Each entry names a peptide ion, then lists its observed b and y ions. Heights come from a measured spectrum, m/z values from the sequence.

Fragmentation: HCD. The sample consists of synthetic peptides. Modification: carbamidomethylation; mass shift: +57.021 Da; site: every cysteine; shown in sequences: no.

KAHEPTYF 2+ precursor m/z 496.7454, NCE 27
peak 166.086 / 749 <y1>
peak 200.139 / 29 <b2>
peak 282.150 / 14 <b5++>
peak 329.150 / 507 <y2>
peak 332.674 / 188 <b6++>
peak 337.198 / 140 <b3>
peak 414.206 / 1000 <b7++>
peak 430.197 / 22 <y3>
peak 466.241 / 351 <b4>
peak 527.250 / 254 <y4>
peak 563.294 / 34 <b5>
peak 656.293 / 35 <y5>
peak 664.341 / 425 <b6>
peak 793.352 / 27 <y6>
peak 827.405 / 497 <b7>
peak 864.389 / 17 <y7>

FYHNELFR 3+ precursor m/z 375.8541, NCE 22
peak 161.597 / 10 <y2++>
peak 175.119 / 63 <y1>
peak 218.139 / 14 <y3++>
peak 224.603 / 8 <b3++>
peak 281.624 / 32 <b4++>
peak 282.661 / 1 <y4++>
peak 311.139 / 5 <b2>
peak 322.187 / 527 <y2>
peak 339.682 / 10 <y5++>
peak 346.145 / 88 <b5++>
peak 402.687 / 13 <b6++>
peak 408.212 / 359 <y6++>
peak 435.271 / 208 <y3>
peak 448.198 / 65 <b3>
peak 489.743 / 1000 <y7++>
peak 562.241 / 28 <b4>
peak 564.314 / 61 <y4>
peak 678.357 / 192 <y5>
peak 691.283 / 104 <b5>
peak 804.367 / 7 <b6>
peak 815.416 / 6 <y6>

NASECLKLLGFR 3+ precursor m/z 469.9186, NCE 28
peak 175.119 / 28 <y1>
peak 186.087 / 124 <b2>
peak 246.650 / 17 <y4++>
peak 273.119 / 5 <b3>
peak 303.192 / 16 <y5++>
peak 322.187 / 20 <y2>
peak 367.240 / 39 <y6++>
peak 379.209 / 293 <y3>
peak 423.782 / 37 <y7++>
peak 492.293 / 209 <y4>
peak 503.797 / 196 <y8++>
peak 568.318 / 171 <y9++>
peak 605.377 / 187 <y5>
peak 611.834 / 1000 <y10++>
peak 617.318 / 14 <b11++>
peak 647.353 / 302 <y11++>
peak 733.472 / 74 <y6>
peak 846.556 / 42 <y7>
peak 916.456 / 4 <b8>
peak 1006.587 / 21 <y8>

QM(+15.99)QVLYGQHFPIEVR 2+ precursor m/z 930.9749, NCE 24
peak 175.119 / 187 <y1>
peak 274.187 / 373 <y2>
peak 276.101 / 141 <b2>
peak 403.230 / 115 <y3>
peak 404.160 / 97 <b3>
peak 503.228 / 169 <b4>
peak 613.367 / 1000 <y5>
peak 616.312 / 94 <b5>
peak 623.322 / 58 <y10++>
peak 679.864 / 66 <y11++>
peak 729.399 / 63 <y12++>
peak 760.435 / 341 <y6>
peak 779.376 / 95 <b6>
peak 793.428 / 131 <y13++>
peak 866.946 / 62 <y14++>
peak 897.494 / 219 <y7>
peak 964.456 / 41 <b8>
peak 1025.553 / 82 <y8>
peak 1082.574 / 621 <y9>
peak 1101.515 / 113 <b9>
peak 1245.637 / 524 <y10>
peak 1248.583 / 365 <b10>
peak 1358.722 / 430 <y11>
peak 1457.790 / 51 <y12>
peak 1585.849 / 100 <y13>
peak 1587.762 / 43 <b13>

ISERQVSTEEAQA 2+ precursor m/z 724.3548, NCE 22
peak 201.123 / 21 <b2>
peak 218.114 / 409 <y2>
peak 289.151 / 171 <y3>
peak 418.193 / 78 <y4>
peak 486.267 / 19 <b4>
peak 515.762 / 67 <b9++>
peak 547.236 / 40 <y5>
peak 580.283 / 514 <b10++>
peak 614.326 / 43 <b5>
peak 615.802 / 566 <b11++>
peak 648.284 / 46 <y6>
peak 667.813 / 8 <y12++>
peak 679.831 / 1000 <b12++>
peak 713.394 / 388 <b6>
peak 735.316 / 100 <y7>
peak 800.426 / 128 <b7>
peak 834.384 / 15 <y8>
peak 901.474 / 123 <b8>
peak 962.443 / 6 <y9>
peak 1030.516 / 234 <b9>
peak 1118.544 / 10 <y10>
peak 1159.559 / 306 <b10>
peak 1230.596 / 485 <b11>
peak 1247.586 / 10 <y11>

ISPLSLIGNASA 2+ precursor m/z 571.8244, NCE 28
peak 177.087 / 751 <y2>
peak 201.123 / 484 <b2>
peak 248.124 / 159 <y3>
peak 298.176 / 332 <b3>
peak 411.260 / 1000 <b4>
peak 419.188 / 751 <y5>
peak 498.292 / 266 <b5>
peak 532.273 / 670 <y6>
peak 611.376 / 893 <b6>
peak 724.460 / 408 <b7>
peak 895.525 / 207 <b9>
peak 942.525 / 144 <y10>
peak 966.562 / 248 <b10>